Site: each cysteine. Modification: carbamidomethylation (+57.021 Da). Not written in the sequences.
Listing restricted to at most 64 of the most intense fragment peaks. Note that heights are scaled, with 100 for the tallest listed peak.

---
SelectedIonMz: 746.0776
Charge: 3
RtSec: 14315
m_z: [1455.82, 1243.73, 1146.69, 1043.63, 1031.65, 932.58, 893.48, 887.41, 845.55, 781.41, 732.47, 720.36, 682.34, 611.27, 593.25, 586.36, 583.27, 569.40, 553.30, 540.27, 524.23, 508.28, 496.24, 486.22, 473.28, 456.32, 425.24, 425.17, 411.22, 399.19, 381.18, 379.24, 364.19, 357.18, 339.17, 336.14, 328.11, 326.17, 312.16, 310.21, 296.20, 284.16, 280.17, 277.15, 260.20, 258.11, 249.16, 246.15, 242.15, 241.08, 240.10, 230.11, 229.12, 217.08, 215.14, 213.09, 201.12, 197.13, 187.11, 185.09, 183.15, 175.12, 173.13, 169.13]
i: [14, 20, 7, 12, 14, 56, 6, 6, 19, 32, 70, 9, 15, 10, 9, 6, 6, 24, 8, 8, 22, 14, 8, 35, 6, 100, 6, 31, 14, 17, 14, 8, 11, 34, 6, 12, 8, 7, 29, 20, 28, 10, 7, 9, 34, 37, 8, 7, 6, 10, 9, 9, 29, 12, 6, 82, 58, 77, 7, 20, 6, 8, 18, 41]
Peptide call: DLQEPVVPDPDVSIYLPVLK
How sure: very high
Calculated mass: 2235.2039 Da | Precursor error: +3.2 ppm | Backbone bonds with an ion: 14 of 19 | From protein: Checkpoint protein HUS1 (HUS1, O60921) | Taxon: Homo sapiens | Observed mass: 2235.211 Da | Stretches of unproven order: D1-L2, P8-D9, P10-D11, P17-V18, L19-K20
Peak assignments: [(169.13, "internal PV-CO"), (185.09, "internal PD-CO"), (187.11, "internal VS"), (197.13, "internal PV"), (201.12, "a2"), (213.09, "internal PD"), (229.12, "b2"), (230.11, "internal QE-CO"), (240.10, "internal QE-H2O"), (242.15, "internal LQ"), (249.16, "internal IY-CO"), (258.11, "internal QE"), (260.20, "y2"), (277.15, "internal IY"), (296.20, "internal PVV"), (310.21, "internal LPV"), (312.16, "internal VPD"), (326.17, "internal EPV"), (328.11, "internal DPD"), (339.17, "b3-H2O"), (357.18, "b3"), (364.19, "internal SIY"), (399.19, "internal PDVS"), (411.22, "internal VVPD"), (425.17, "internal PDPD"), (425.24, "internal EPVV"), (456.32, "y4"), (473.28, "internal YLPV"), (486.22, "b4"), (508.28, "internal PVVPD"), (524.23, "internal PDPDV"), (569.40, "y5"), (583.27, "b5"), (611.27, "internal PDPDVS"), (682.34, "b6"), (732.47, "y6"), (781.41, "b7"), (845.55, "y7"), (932.58, "y8"), (1031.65, "y9"), (1243.73, "y11"), (1455.82, "y13")]

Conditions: Organism(s): Homo sapiens. Recorded for this sample: material: cell line; strain: OVKATE. Digestion enzyme: trypsin. Frag. method: HCD.